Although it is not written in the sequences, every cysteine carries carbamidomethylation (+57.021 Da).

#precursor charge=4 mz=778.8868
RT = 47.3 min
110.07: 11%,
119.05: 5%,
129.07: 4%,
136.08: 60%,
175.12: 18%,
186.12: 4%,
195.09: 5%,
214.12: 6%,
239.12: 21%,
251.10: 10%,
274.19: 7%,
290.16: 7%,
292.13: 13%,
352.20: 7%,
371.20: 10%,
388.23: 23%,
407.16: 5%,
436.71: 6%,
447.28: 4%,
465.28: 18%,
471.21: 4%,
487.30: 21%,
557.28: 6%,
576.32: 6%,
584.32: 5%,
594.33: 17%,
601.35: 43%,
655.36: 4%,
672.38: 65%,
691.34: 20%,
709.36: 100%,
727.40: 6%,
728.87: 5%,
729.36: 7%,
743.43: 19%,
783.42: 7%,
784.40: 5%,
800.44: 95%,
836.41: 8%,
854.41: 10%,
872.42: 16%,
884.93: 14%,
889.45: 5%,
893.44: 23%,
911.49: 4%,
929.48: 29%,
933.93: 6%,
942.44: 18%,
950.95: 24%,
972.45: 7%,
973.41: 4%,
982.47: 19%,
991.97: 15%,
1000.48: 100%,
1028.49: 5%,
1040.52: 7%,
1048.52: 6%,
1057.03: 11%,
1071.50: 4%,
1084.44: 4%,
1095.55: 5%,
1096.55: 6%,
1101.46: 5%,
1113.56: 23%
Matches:
1) HTLLEDYQIVDNSQRENQEGAANVNVR: confident
Theoretical neutral mass: 3111.4970 Da; Measured neutral mass: 3111.518 Da; Order not shown by the fragments: H1-T2, S13-Q14, R15-N17
Marked peaks:
mz,ion
175.12,y1 +R
274.19,y2 +V
388.23,y3 +N
487.30,y4 +V
601.35,y5 +N
672.38,y6 +A
743.43,y7 +A
800.44,y8 +G
929.48,y9 +E
728.87,y13++
836.41,y15++ +SQ
893.44,y16++ +N
950.95,y17++ +D
1057.03,y19++ +IV
239.12,b2 +HT
352.20,b3 +L
465.28,b4 +L
594.33,b5 +E
709.36,b6 +D
872.42,b7 +Y
436.71,b7++
1000.48,b8 +Q
1113.56,b9 +I
557.28,b9++
1028.49,b17++
371.20,y3-NH3
584.32,y5-NH3
655.36,y6-NH3
783.42,y8-NH3
1040.52,y10-NH3
884.93,y16-NH3++
942.44,y17-NH3++
991.97,y18-NH3++
1048.52,y19-NH3++
447.28,b4-H2O
576.32,b5-H2O
691.34,b6-H2O
854.41,b7-H2O
982.47,b8-H2O
1095.55,b9-H2O
129.07,GA internal
186.12,NV-CO internal
214.12,NV internal
292.13,YQ internal
407.16,DYQ internal
110.07,imm. H
136.08,imm. Y
1096.55,b9-H2O isotope

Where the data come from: The sample material stems from Homo sapiens. Fragmentation was carried out by HCD.